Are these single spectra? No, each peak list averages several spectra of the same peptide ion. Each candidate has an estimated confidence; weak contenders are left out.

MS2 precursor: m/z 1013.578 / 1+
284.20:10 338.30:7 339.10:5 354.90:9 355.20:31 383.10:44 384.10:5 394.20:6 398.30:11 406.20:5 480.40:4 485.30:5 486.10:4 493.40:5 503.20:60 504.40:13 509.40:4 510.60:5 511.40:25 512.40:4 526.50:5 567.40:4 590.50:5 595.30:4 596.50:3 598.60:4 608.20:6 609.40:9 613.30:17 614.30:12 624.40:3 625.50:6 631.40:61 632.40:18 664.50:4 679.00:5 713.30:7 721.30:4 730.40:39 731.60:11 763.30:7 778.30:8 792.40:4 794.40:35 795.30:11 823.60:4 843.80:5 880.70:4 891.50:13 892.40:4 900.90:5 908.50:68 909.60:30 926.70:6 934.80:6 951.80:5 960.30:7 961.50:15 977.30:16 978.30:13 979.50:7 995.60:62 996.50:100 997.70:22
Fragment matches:
b3: 284.20
a4: 355.20
y4: 503.20
y4 M+1: 504.40
b5: 511.40
b5 M+1: 512.40
y5-H2O: 613.30
y5: 631.40
y5 M+1: 632.40
y6: 730.40
y6 M+1: 731.60
b7: 794.40
b7 M+1: 795.30
b8: 908.50
b8 M+1: 909.60
precursor-H2O: 995.60
precursor-NH3: 996.50
Candidate: LGIVKPWNS
Estimated confidence: 99%
Runners-up: none
Formula: C48H76N12O12; Monoisotopic mass: 1012.5706 Da; From protein: Small ribosomal subunit protein uS3 (rpsC, P0A7V3); Residues: 12-20; Order not fixed by the main ion series: L1-I3, P6-W7

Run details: Biological source: Escherichia coli. Fragmented by CID. MS2 resolution: low (0.5 m/z tolerance).